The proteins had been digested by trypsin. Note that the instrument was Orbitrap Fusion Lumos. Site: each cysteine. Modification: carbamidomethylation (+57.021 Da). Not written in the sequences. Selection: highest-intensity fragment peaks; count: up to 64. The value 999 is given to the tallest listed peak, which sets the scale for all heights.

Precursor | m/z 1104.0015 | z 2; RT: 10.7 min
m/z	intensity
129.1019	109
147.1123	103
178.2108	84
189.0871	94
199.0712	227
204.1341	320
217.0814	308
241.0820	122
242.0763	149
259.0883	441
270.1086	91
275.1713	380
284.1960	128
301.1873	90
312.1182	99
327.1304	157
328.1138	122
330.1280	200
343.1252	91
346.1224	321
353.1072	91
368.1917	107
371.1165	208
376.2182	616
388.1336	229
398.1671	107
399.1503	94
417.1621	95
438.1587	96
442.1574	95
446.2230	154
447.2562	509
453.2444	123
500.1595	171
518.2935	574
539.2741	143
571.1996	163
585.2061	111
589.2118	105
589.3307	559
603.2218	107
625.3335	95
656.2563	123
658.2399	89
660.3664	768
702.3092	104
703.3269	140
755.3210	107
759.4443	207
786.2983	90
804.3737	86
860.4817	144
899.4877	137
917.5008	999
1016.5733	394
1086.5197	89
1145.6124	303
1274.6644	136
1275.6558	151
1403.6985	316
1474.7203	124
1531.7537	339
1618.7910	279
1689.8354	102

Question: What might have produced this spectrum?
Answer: GDSEEASGAEEEVGTVAAAATAGK, 0.99

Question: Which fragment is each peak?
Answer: 147.11: y1, 204.13: y2, 275.17: y3, 376.22: y4, 447.26: y5, 518.29: y6, 589.33: y7, 660.37: y8, 860.48: y10, 917.50: y11, 1016.57: y12, 1145.61: y13, 1274.66: y14, 1403.70: y15, 1531.75: y17, 1618.79: y18, 1689.84: y19, 589.21: b6, 129.10: y1-H2O, 899.49: y11-H2O, 242.08: b3-H2O, 371.12: b4-H2O, 500.16: b5-H2O, 571.20: b6-H2O, 189.09: SE-CO internal, 199.07: SE-H2O internal, 217.08: SE internal, 312.12: EEA-H2O internal, 328.11: SEE-H2O internal, 330.13: EEA internal, 346.12: SEE internal, 388.13: EEE internal, 417.16: SEEA internal

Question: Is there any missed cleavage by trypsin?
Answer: Zero.